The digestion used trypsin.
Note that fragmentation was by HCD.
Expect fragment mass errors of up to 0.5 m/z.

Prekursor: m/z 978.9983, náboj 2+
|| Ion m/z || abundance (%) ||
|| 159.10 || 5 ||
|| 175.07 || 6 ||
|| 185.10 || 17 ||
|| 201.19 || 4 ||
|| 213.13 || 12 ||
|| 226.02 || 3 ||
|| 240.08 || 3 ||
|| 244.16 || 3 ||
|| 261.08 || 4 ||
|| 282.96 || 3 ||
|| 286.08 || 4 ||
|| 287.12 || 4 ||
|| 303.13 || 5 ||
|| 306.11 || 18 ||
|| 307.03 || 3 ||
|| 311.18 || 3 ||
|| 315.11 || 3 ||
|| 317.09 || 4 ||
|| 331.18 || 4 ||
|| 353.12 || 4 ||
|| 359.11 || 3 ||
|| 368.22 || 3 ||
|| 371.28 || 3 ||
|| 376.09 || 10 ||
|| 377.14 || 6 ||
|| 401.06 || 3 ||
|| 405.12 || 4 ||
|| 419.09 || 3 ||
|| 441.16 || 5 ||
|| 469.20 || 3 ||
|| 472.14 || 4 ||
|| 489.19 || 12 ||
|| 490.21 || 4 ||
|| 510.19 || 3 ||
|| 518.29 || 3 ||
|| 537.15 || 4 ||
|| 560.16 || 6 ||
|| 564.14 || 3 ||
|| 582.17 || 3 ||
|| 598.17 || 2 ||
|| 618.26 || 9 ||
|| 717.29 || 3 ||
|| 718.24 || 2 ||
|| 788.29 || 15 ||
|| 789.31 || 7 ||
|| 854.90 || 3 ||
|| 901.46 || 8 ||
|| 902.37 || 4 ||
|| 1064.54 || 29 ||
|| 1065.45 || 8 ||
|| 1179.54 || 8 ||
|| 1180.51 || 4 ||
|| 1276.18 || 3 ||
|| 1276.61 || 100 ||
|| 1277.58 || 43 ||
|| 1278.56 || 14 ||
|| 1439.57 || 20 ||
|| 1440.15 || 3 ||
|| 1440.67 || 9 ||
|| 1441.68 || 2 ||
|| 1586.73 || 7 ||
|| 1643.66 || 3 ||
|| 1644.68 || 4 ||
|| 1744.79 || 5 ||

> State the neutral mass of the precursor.
1955.982 Da [(m/z − 1.00728) × 2].

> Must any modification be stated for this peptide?
Modifications to report: none.

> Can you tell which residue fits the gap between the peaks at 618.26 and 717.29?
The step is 99.03; valine (V) has residue mass 99.07 and matches it.

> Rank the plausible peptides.
* LVTGFYPDYIAVEWQR 0.99

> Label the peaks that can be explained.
{"y10": 1276.61, "y10 isotope": 1277.58, "y8": 1064.54, "y11": 1439.57, "a2": 185.10, "y6": 788.29, "y3": 489.19, "b2": 213.13, "y4": 618.26, "y9": 1179.54, "y8 isotope": 1065.45, "y7": 901.46, "y12": 1586.73, "y6 isotope": 789.31, "y1": 175.07, "y14": 1744.79, "imm. W": 159.10, "y2": 303.13, "y9 isotope": 1180.51, "y3-NH3": 472.14, "y7 isotope": 902.37, "b4-H2O": 353.12, "b5": 518.29, "y5": 717.29, "b4": 371.28, "y13": 1643.66}

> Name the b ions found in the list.
b2, b4 and b5.

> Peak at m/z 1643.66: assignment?
It is y13 at m/z 1643.66: the last 13 residues (GFYPDYIAVEWQR), charge 1+.

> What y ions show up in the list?
y1, y2, y3, y4, y5, y6, y7, y8, y9, y10, y11, y12, y13 and y14.